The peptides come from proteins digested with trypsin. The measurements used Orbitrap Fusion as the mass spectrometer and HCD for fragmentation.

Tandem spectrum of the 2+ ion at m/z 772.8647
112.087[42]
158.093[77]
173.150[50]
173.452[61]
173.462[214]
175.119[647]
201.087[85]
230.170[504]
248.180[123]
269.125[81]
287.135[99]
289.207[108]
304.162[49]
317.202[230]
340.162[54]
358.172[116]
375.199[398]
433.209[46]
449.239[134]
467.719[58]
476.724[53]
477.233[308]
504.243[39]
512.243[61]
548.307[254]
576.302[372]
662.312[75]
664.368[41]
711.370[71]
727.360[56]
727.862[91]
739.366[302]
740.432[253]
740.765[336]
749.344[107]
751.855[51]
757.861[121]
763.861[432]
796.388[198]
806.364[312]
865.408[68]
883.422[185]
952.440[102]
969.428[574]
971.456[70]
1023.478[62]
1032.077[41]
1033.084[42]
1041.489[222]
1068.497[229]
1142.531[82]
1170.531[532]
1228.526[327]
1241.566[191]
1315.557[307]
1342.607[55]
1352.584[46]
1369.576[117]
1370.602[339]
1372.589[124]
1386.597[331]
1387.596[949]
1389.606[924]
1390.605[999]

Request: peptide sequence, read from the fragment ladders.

Converting the precursor at m/z 772.8647 (2+) to neutral mass gives 1543.715 Da.

Beginning at water plus a proton (19.018), read the y ions from the C-terminus:
y1 175.119: +156.101 = R
y2 304.162: +129.043 = E
y3 375.199: +71.037 = A
y4 504.243: +129.044 = E
y6 662.312: +158.069 = a gap that could be A + S, or G + T
y7 749.344: +87.032 = S
y8 806.364: +57.020 = G
y9 969.428: +163.064 = Y
y10 1068.497: +99.069 = V
y11 1228.526: +160.029 = C(+57.02)
Spacing between the final y ion and MH+: 316.20 = S with the terminal +229.16

b ions in order from the N-terminus, measured from a proton (1.007):
b1 317.202: +316.195 = S with the terminal +229.16
b2 477.233: +160.031 = C(+57.02)
b3 576.302: +99.069 = V
b4 739.366: +163.064 = Y
b5 796.388: +57.022 = G
b6 883.422: +87.034 = S
b8 1041.489: +158.067 = a gap that could be A + S, or G + T
b9 1170.531: +129.042 = E
b10 1241.566: +71.035 = A
b11 1370.602: +129.036 = E
From the final b ion to the full peptide (MH+, water subtracted): 156.11 = R

Sequence with mass gaps: [TMT6plex]-SC[Carbamidomethyl]VYGS<gap 158.067>EAER.

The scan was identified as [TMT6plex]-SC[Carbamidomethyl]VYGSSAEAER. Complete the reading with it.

Gap 158.067 -> SA (158.069)
Whole peptide: calculated 1543.714 Da, measured 1543.715.

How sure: almost certain
Explained peaks:
* 112.087 = imm. R-NH3
* 158.093 = y1-NH3
* 175.119 = y1
* 201.087 = AE internal
* 230.170 = intact tag
* 287.135 = y2-NH3
* 289.207 = a1
* 304.162 = y2
* 317.202 = b1
* 358.172 = y3-NH3
* 375.199 = y3
* 449.239 = a2
* 477.233 = b2
* 504.243 = y4
* 548.307 = a3
* 576.302 = b3
* 662.312 = y6
* 711.370 = a4
* 739.366 = b4
* 749.344 = y7
* 763.861 = parent-H2O++
* 796.388 = b5
* 806.364 = y8
* 865.408 = b6-H2O
* 883.422 = b6
* 952.440 = b7-H2O
* 969.428 = y9
* 1023.478 = b8-H2O
* 1041.489 = b8
* 1068.497 = y10
* 1142.531 = a9
* 1170.531 = b9
* 1228.526 = y11
* 1241.566 = b10
* 1342.607 = a11
* 1370.602 = b11